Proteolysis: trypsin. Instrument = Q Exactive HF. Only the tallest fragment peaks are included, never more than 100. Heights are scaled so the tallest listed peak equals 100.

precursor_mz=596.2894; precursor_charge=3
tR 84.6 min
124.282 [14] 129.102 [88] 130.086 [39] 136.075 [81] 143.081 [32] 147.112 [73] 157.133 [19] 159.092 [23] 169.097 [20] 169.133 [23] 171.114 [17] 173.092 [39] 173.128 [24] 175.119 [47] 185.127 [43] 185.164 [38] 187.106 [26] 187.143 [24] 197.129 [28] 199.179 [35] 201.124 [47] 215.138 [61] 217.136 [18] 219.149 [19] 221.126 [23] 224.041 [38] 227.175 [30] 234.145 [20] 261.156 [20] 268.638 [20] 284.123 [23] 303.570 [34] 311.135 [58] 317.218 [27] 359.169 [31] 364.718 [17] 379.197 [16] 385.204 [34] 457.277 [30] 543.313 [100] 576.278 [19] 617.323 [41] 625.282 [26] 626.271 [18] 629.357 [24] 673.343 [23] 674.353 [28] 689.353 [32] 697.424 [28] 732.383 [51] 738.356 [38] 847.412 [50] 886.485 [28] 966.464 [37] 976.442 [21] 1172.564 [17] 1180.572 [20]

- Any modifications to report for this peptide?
  Yes, the peptide carries oxidation on M10.

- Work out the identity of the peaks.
  - 543.313: y5
- 129.102: y1-H2O
- 147.112: y1
- 130.086: y1-NH3
- 738.356: b7
- 966.464: b9
- 143.081: b2
- 674.353: y6
- 317.218: y3
- 625.282: b6
- 284.123: internal PEG

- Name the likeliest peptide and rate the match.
  AAVMHDILDM[+15.9949]MPEGIK
How sure: probable
Lower-ranked matches: none

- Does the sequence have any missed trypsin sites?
  No site was missed.